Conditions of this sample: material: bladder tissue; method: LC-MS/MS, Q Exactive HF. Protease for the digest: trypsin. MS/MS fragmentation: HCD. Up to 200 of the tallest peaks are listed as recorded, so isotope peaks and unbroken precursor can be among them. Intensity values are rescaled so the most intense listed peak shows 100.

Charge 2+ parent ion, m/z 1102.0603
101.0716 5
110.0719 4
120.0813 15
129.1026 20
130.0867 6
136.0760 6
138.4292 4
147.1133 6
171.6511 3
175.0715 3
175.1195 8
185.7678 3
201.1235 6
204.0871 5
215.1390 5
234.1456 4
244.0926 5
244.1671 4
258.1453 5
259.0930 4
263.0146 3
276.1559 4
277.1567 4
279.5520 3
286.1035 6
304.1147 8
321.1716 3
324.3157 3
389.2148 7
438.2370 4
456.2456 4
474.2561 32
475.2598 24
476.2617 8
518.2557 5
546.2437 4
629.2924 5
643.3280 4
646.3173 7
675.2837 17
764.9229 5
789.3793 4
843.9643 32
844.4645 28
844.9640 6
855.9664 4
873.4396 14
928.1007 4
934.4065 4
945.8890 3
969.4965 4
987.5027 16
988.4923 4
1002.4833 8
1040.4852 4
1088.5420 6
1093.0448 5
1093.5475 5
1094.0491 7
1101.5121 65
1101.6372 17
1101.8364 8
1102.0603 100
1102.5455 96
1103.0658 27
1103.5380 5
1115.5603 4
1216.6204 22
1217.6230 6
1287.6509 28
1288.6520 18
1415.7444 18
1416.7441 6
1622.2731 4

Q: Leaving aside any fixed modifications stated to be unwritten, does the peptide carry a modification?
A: No reportable modification.

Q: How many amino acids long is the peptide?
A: Its length is 19 residues.

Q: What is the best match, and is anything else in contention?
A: SSEIEELKATIENLQENQK
Est. probability: 99%

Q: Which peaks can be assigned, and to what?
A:
101.0716 Imm-Q
129.1026 y1-H2O
130.0867 y1-NH3
147.1133 y1
175.0715 b2
215.1390 int. TI
244.0926 int. EN
258.1453 y2-NH3
259.0930 int. EE
286.1035 b3-H2O
304.1147 b3
389.2148 y3
518.2557 y4
546.2437 b5
629.2924 y5-NH3
646.3173 y5
675.2837 b6
764.9229 y13^2
873.4396 y7
969.4965 b9-H2O
987.5027 b9
1002.4833 y8
1088.5420 b10
1093.0448 parent-H2O^2
1093.5475 parent-H2O^2 13C
1094.0491 parent-H2O^2 13C2
1102.0603 parent^2
1115.5603 y9
1216.6204 y10
1217.6230 y10 13C
1287.6509 y11
1288.6520 y11 13C
1415.7444 y12
1416.7441 y12 13C

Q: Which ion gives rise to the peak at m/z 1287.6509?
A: At m/z 1287.6509: y11, corresponding to the last 11 residues (ATIENLQENQK), charge 1+.

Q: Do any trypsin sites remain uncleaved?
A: The enzyme failed to cut after K8, giving a count of 1.